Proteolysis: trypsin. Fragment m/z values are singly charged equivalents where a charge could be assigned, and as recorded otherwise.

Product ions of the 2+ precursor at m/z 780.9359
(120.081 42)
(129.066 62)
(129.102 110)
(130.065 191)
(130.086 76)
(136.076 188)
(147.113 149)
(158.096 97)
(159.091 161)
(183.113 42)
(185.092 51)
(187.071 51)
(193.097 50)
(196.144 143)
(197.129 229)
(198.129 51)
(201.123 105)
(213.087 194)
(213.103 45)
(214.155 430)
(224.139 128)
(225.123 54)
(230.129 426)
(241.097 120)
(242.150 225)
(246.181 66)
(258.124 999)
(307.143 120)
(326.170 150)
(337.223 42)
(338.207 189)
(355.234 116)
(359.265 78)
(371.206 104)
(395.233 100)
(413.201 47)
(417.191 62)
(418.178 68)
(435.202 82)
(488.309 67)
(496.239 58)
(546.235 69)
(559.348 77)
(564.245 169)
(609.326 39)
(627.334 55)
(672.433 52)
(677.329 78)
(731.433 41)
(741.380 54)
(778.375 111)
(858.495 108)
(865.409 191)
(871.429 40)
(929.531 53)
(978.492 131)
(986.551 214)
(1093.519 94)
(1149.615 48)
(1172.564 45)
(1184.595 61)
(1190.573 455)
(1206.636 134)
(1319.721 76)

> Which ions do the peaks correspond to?
147.11,y1
246.18,y2
359.27,y3
488.31,y4
559.35,y5
672.43,y6
858.50,y8
929.53,y9
986.55,y10
1149.62,y11
1206.64,y12
1319.72,y13
242.15,b2
355.23,b3
129.10,y1-H2O
130.09,y1-NH3
224.14,b2-H2O
225.12,b2-NH3
337.22,b3-H2O
338.21,b3-NH3
395.23,b4-NH3
871.43,b9-H2O
1184.60,b12-H2O
214.16,a2
136.08,immonium Y

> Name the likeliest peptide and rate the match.
QLLGYGAGELAELVK
Conf.: 99%
Also possible: none

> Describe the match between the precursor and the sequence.
Error +0.9 ppm vs. calculated m/z 780.9352.

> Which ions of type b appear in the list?
b2 and b3.

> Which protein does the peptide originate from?
DNA-binding protein Ets97D (LOC118280318, A0A9R0ETG3, Spodoptera frugiperda), residues 426 to 440.

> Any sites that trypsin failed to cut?
Zero.